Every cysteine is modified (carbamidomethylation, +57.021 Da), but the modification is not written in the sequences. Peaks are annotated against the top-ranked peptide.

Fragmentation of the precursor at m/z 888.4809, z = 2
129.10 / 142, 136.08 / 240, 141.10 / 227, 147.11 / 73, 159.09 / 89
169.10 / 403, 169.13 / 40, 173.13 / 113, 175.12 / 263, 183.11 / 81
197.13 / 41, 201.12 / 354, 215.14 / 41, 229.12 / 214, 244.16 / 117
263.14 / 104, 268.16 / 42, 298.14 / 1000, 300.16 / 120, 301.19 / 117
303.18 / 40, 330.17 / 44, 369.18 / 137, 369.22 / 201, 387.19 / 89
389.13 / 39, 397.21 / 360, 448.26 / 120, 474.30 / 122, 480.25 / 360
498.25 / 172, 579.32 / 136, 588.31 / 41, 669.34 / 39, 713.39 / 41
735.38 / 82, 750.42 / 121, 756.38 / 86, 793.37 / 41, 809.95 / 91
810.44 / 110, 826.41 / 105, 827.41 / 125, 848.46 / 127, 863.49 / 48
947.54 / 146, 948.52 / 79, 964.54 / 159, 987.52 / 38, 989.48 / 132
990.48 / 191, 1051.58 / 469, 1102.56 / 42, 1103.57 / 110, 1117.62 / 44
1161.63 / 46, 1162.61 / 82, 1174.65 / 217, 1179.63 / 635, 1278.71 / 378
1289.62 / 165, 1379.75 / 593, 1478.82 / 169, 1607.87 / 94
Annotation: 175.12 (y1 +R), 474.30 (y4 +SLV), 750.42 (y6 +FE), 863.49 (y7 +L), 964.54 (y8 +T), 1051.58 (y9 +S), 1179.63 (y10 +Q), 1278.71 (y11 +V), 1379.75 (y12 +T), 1478.82 (y13 +V), 1607.87 (y14 +E), 169.10 (b2 +PA), 298.14 (b3 +E), 397.21 (b4 +V), 498.25 (b5 +T), 1161.63 (y10-H2O), 1162.61 (y10-NH3), 480.25 (b5-H2O), 579.32 (b6-H2O), 141.10 (a2), 369.22 (a4), 173.13 (int. VT-CO), 183.11 (int. VT-H2O), 197.13 (int. TL-H2O), 201.12 (int. VT), 215.14 (int. TL), 300.16 (int. AEV), 330.17 (int. EVT)
Candidate peptides:
  PAEVTVQSTLFESLVR (high, 99%)
Modifications: none
Calculated mass: 1774.9465 Da
Precursor mass error: +0.4 ppm
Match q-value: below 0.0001
Organism: Myxococcus xanthus
Measured neutral mass: 1774.947 Da
Residues the ladder does not order: P1-A2, F11-E12, S13-V15
Probably mixed in: DLSAVDALYASGYFGPK/2 at m/z 887.44, with 147.11 (y1), 229.12 (b2), 244.16 (y2), 301.19 (y3), 387.19 (b4), 448.26 (y4), 826.41 (y8), 989.48 (y9), 1102.56 (y10)

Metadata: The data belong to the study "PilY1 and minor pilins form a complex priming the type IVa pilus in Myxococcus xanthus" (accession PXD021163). Taxonomy: Myxococcus xanthus DK 1622. Conditions of this sample: strain: DK1622 derivative. Protein digestion was performed with trypsin. Mass spectrometer: Q Exactive.